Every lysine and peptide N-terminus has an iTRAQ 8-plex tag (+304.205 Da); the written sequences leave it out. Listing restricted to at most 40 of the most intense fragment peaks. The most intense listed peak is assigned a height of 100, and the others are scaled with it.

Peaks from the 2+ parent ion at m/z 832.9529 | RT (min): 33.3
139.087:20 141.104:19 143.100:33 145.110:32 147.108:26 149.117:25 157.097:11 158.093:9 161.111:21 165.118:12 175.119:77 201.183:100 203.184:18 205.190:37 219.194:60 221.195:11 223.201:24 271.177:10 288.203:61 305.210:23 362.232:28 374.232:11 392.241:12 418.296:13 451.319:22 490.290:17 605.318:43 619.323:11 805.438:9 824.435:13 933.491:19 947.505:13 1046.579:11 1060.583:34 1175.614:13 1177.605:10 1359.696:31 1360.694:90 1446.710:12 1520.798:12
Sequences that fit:
- GQDLSQIMAEIR (confidence 0.99)
Calculated mass: 1663.8870 Da
Intensity explained: 50%
Protein match: Keratin 18a, tandem duplicate 1 (A0A3Q1G7P9)
Position in protein: 252-263
Measured neutral mass: 1663.891 Da
Order not fixed by the main ion series: A9-E10
Annotation: b10-17 = 1360.694, y1 = 175.119, y2 = 288.203, b3 = 605.318, y9 = 1060.583, b10-18 = 1359.696, b1 = 362.232, intact tag = 305.210, b6 = 933.491, b2 = 490.290, y8 = 947.505, y10 = 1175.614, prec-17(2+) = 824.435, b7 = 1046.579, y5 = 619.323, b8 = 1177.605, y2-17 = 271.177, y1-17 = 158.093, b5 = 805.438

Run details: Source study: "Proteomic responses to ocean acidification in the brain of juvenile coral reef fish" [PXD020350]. Organism of origin: Acanthochromis polyacanthus. Sample conditions: material: whole brain; time: juvenile, 5 weeks old; extract: protein, tryptic peptides, SCX fractionated; mixed channels: control and elevated CO2 (short-term, long-term, inter-generational) for sensitive and tolerant parental phenotypes. Proteolysis: trypsin. Which instrument? Q Exactive HF.